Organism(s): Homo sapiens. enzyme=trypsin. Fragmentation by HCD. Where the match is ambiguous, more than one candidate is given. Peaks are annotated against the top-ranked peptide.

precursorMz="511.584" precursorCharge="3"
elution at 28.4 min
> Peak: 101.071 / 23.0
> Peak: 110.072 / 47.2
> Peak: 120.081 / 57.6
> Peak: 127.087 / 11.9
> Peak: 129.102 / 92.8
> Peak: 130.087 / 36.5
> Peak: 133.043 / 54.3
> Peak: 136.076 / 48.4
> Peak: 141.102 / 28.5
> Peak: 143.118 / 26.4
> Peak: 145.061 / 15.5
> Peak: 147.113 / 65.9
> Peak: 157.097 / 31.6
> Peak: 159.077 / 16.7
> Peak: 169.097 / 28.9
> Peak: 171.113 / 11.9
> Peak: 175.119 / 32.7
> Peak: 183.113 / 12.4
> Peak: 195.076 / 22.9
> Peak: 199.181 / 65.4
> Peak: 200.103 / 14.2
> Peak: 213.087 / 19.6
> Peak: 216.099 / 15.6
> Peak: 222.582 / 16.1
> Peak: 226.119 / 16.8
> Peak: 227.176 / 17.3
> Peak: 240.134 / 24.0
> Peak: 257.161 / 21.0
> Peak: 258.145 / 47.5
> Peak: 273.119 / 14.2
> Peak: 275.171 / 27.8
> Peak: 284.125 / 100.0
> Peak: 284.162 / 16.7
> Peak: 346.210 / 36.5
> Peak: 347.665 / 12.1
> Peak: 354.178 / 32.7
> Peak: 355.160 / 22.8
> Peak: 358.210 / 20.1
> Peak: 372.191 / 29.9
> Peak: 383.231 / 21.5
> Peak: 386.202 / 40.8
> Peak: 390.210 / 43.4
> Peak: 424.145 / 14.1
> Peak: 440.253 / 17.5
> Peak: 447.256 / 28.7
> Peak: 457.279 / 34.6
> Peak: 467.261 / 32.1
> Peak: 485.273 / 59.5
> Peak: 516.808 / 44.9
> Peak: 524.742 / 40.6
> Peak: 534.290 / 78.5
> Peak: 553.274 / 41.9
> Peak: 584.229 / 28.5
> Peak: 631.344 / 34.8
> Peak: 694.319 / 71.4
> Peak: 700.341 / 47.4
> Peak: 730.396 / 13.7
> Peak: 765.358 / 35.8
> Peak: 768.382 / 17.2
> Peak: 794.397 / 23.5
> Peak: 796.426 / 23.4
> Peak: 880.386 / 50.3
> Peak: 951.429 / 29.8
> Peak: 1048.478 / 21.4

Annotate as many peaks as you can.
imm Q = 101.071, a2 = 129.102, y1-NH3 = 130.087, imm C(cam) = 133.043, y1 = 147.113, b2 = 157.097, int SGA = 216.099, int GAP = 226.119, int APA = 240.134, y2-H2O = 257.161, y2-NH3 = 258.145, y2 = 275.171, int PAD = 284.125, y3 = 346.210, y6 2+ = 347.665, int APAD = 355.160, y4 = 447.256, a6 = 457.279, b6-H2O = 467.261, b6 = 485.273, y10 2+ = 524.742, y5 = 534.290, y6 = 694.319, y7 = 765.358, b9 = 768.382, y8 = 880.386, y9 = 951.429, y10 = 1048.478

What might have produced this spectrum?
VGLSGAPADAC[Carbamidomethyl]STAQK [confident]